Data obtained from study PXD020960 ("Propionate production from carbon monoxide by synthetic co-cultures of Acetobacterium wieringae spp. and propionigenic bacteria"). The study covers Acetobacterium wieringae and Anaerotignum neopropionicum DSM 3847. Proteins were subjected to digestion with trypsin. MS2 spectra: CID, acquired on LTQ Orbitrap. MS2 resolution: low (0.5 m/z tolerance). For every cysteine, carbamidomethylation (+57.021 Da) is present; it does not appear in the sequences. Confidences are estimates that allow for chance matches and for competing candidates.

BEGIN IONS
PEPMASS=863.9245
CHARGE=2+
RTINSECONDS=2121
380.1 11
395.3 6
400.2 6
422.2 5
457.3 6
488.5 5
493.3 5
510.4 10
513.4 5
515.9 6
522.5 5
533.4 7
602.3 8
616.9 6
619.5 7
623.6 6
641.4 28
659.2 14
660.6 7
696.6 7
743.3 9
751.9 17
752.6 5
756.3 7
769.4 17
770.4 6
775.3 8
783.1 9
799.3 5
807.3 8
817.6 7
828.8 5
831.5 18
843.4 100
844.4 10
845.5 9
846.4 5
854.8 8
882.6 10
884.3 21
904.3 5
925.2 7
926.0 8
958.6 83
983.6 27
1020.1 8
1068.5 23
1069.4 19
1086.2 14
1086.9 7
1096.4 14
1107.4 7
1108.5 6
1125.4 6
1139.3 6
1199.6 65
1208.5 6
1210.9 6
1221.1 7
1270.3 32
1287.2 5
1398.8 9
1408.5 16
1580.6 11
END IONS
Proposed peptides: {"GSALQALQDPSGPWGDK": "almost certain, 99%"}
Modifications: none
Elemental formula: C75H115N21O26
Monoisotopic mass: 1725.8322 Da
Precursor mass error: +1.3 ppm
Matched intensity: 63%
Backbone bonds with an ion: 11 of 16
From protein: Elongation factor Tu (tuf, A0A136WDQ3)
Residues: 174-190
Precursor neutral mass: 1725.834 Da
Fragment matches:
| m/z | ion |
|---|---|
| 602.3 | y5 |
| 659.2 | y6 +G |
| 843.4 | y8 +PS |
| 422.2 | y8²⁺ |
| 958.6 | y9 +D |
| 1086.2 | y10 +Q |
| 1199.6 | y11 +L |
| 1270.3 | y12 +A |
| 1398.8 | y13 +Q |
| 756.3 | y14²⁺ +L |
| 457.3 | b5 |
| 641.4 | b7 +AL |
| 769.4 | b8 +Q |
| 884.3 | b9 +D |
| 1068.5 | b11 +PS |
| 1125.4 | b12 +G |
| 1408.5 | b14 +PW |
| 1580.6 | b16 +GD |
| 783.1 | y15-H2O²⁺ |
| 510.4 | b6-H2O |
| 1107.4 | b12-H2O |
| 854.8 | p-H2O²⁺ |
| 770.4 | b8+i |
| 844.4 | y8+i |
| 1069.4 | b11+i |